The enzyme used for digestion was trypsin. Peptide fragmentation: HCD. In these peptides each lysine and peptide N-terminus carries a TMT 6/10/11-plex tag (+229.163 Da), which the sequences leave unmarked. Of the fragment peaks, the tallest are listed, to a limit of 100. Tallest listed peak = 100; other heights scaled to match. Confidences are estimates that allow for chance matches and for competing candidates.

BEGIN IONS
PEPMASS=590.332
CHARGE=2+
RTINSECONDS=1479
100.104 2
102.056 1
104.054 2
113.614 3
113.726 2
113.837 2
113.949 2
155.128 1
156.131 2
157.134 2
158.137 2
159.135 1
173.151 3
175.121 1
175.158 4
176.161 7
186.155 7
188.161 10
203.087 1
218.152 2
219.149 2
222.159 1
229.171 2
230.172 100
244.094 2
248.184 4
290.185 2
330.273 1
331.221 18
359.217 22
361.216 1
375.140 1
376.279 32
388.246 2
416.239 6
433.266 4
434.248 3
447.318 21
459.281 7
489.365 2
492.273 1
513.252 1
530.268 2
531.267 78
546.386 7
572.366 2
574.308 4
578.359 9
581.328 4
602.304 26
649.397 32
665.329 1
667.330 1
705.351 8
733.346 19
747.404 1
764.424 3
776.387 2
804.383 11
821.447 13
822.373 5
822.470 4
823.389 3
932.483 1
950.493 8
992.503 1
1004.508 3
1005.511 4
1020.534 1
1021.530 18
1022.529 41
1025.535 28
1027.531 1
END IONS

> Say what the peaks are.
| m/z | ion |
|---|---|
| 376.279 | y1 |
| 447.318 | y2 |
| 578.359 | y3 |
| 649.397 | y4 |
| 764.424 | y5 |
| 821.447 | y6 |
| 359.217 | b1 |
| 416.239 | b2 |
| 531.267 | b3 |
| 602.304 | b4 |
| 733.346 | b5 |
| 804.383 | b6 |
| 747.404 | y5-NH3 |
| 513.252 | b3-H2O |
| 331.221 | a1 |
| 388.246 | a2 |
| 574.308 | a4 |
| 705.351 | a5 |
| 776.387 | a6 |
| 581.328 | precursor-H2O^2+ |
| 203.087 | int AM |
| 244.094 | int GDA |
| 375.140 | int GDAM |
| 102.056 | immonium E |
| 104.054 | immonium M |
| 230.172 | whole tag |

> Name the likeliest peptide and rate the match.
EGDAMAK (99%)

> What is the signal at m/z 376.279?
m/z 376.279 is y1: the last residue (K), charge 1+.

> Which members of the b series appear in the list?
b1, b2, b3, b4, b5 and b6.

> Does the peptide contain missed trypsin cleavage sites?
Zero.